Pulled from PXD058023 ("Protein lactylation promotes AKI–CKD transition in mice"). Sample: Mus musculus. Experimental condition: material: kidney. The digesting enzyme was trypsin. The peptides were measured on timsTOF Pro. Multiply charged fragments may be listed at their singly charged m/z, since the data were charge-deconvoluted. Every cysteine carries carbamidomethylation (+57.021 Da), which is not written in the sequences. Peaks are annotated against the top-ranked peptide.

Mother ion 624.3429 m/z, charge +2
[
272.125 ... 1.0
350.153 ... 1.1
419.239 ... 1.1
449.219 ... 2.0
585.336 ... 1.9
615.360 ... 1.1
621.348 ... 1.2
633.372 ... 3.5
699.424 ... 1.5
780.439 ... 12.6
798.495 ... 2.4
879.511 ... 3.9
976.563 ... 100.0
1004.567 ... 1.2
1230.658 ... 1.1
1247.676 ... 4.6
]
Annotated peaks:
419.239	y3
633.372	y4
780.439	y5
879.511	y6
976.563	y7
272.125	b3
615.360	y4-H2O
1247.676	precursor
Peptide matches:
* DGVPVFK[+86.0368]FPR (90%)
PTMs: hydroxyisobutyrylation on K7 | Error: +0.2 ppm | Share of listed intensity explained: 91% | Bond coverage: 5 of 9 | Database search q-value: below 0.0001 | Organism: Mus musculus